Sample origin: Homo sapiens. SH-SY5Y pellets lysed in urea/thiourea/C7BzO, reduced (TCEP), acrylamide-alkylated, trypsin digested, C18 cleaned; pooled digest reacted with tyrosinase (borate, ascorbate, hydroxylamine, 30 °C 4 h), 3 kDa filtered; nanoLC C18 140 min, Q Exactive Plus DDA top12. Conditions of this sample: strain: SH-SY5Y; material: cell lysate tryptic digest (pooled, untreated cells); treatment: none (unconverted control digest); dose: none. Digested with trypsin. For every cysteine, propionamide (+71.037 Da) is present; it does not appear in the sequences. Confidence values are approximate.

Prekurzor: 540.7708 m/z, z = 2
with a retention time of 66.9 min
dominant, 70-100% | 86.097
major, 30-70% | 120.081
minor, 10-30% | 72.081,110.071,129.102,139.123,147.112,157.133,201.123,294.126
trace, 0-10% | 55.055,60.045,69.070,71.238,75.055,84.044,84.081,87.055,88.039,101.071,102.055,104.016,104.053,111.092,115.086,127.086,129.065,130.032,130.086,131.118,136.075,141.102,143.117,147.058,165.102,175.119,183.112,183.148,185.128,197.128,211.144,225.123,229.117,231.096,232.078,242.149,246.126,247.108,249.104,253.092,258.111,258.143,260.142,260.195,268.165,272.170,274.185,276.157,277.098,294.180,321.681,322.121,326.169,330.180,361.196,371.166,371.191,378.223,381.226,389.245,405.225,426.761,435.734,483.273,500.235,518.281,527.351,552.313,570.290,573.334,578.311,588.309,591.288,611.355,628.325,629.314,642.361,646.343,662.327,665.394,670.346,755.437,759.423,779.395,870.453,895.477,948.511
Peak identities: y1 = 147.11, y2 = 276.16, y3 = 389.25, y4 = 518.28, y5 = 646.34, y6 = 759.42, b2 = 322.12, y1-H2O = 129.10, y1-NH3 = 130.09, y2-H2O = 258.14, y5-H2O = 628.33, y5-NH3 = 629.31, a2 = 294.13, internal-IQ = 242.15, internal-IQE = 371.19, internal-QEIE = 500.24, immonium E-H2O = 84.04, immonium K-NH3 = 84.08, immonium L/I = 86.10, immonium Q = 101.07, immonium E = 102.06, immonium F = 120.08
Likeliest peptide: FCIQEIEK - high
Molecular formula: C48H77N11O15S
Theoretical neutral mass: 1079.5321 Da
Precursor error: -4.7 ppm
Share of listed intensity explained: 51%
Taxon: Homo sapiens
Measured neutral mass: 1079.527 Da